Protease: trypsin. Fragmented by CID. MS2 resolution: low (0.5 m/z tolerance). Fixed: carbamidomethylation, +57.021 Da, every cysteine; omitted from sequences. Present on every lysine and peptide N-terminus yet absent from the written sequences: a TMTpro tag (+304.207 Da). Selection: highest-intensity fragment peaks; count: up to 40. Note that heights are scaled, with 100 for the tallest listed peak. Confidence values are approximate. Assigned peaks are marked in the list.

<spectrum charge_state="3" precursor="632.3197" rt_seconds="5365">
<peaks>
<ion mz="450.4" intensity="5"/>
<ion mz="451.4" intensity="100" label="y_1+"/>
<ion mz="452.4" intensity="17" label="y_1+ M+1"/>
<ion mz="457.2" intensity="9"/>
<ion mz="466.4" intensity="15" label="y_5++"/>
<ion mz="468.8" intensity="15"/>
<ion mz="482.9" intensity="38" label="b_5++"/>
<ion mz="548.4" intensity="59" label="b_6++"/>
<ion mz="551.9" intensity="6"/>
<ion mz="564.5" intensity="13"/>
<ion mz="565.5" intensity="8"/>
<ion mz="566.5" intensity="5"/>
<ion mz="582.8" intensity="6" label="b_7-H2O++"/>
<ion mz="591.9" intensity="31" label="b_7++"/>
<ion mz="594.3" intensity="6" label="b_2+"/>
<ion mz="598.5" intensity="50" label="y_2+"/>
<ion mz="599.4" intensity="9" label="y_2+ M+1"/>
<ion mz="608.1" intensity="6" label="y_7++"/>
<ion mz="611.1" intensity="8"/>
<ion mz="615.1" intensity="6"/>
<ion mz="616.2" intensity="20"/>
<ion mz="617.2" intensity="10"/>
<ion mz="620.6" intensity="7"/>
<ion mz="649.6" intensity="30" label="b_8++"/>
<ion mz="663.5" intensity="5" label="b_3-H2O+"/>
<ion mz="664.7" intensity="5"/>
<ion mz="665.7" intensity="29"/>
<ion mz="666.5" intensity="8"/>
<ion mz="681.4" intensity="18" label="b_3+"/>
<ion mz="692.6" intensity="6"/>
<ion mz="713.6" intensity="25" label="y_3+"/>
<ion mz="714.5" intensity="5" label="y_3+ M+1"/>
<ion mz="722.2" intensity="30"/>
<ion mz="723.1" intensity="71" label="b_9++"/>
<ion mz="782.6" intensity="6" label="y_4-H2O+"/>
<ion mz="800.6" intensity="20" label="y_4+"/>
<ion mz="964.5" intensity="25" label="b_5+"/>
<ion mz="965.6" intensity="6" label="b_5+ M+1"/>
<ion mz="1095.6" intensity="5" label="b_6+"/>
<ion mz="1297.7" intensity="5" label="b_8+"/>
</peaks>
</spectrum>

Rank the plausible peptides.
ECSPWMSDFK (prob. 99%)

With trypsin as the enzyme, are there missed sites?
The peptide contains none.